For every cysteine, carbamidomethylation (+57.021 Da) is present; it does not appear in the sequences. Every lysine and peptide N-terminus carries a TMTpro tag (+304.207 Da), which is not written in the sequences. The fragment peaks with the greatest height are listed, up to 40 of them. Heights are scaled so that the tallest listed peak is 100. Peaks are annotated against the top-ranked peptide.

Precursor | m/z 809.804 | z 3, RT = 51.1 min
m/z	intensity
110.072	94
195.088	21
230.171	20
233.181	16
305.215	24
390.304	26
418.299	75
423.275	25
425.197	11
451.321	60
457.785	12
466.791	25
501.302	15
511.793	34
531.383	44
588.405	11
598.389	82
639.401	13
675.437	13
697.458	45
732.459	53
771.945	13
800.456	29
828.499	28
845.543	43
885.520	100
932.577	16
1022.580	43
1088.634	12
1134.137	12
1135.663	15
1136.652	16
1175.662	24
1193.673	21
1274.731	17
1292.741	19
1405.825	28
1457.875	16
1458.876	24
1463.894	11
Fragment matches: 885.520 y5; 110.072 Imm-H; 598.389 y2; 418.299 b1; 451.321 y1; 732.459 b5; 697.458 y3; 531.383 b2; 1022.580 y6; 845.543 b6; 511.793 y6^2; 800.456 b14^2; 828.499 y4; 1405.825 b12; 390.304 a1; 305.215 cleaved tag; 1175.662 b10-18; 1193.673 b10; 195.088 int. HG; 1292.741 b11; 1274.731 b11-18; 932.577 b7; 1135.663 y7; 675.437 b4; 771.945 b13^2; 1088.634 b9-18; 588.405 b3; 425.197 int. HGMV
Peptide: ILGSGISSSSVLHGMVFK, probability 0.99
Modifications: only the fixed ones; Molecular formula: C97[13C]14H185N23[15N]4O30S; Calculated mass: 2426.3852 Da; Protein: T-complex protein 1 subunit theta (CCT8, P50990); Position in protein: 207-224; Organism: Homo sapiens; Neutral mass: 2426.390 Da; Order not fixed by the main ion series: none

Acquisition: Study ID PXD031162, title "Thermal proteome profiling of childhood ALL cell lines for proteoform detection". Species sampled: Homo sapiens. The enzyme used for digestion was trypsin. Which instrument and fragmentation? Q Exactive HF and HCD.